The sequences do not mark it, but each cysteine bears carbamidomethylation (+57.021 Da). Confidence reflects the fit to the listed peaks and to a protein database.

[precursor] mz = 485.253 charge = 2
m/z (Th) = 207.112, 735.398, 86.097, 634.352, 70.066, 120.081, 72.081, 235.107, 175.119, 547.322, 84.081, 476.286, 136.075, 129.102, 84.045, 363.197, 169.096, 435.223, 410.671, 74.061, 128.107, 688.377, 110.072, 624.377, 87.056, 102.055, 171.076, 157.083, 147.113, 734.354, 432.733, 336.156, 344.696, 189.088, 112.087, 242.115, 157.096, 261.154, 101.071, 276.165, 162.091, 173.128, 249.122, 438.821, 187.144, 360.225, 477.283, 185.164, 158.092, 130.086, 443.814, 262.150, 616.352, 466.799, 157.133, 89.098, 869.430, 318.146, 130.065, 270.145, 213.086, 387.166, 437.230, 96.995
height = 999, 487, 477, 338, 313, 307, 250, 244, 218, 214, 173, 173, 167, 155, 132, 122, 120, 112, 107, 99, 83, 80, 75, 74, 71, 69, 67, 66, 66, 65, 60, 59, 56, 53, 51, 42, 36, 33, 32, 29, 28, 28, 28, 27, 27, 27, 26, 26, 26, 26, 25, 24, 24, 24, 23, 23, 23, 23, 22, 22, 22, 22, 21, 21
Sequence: SFTSALTSR
Reliability: 0.99
Elemental formula: C41H68N12O15
Calculated mass: 968.4927 Da
Explained intensity: 59%
Bond coverage: 7 of 8
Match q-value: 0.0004
Species: Mus musculus
Order taken from the database: S1-F2
Peak identities:
74.061: imm T
86.097: imm L/I
112.087: imm R-NH3
120.081: imm F
158.092: y1-NH3
171.076: internal TS-H2O
175.119: y1
189.088: internal TS
207.112: a2
235.107: b2
249.122: internal FT
262.150: y2
318.146: b3-H2O
336.156: b3
363.197: y3
432.733: y8-H2O(2+)
476.286: y4
547.322: y5
616.352: y6-H2O
634.352: y6
735.398: y7

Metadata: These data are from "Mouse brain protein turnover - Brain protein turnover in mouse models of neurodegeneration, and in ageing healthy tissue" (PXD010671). This sample is of Mus musculus origin. Experimental condition: medium: heavy lysine (13C6-lysine) diet. Proteins were subjected to digestion with trypsin. MS instrument: Q Exactive | fragmentation: HCD.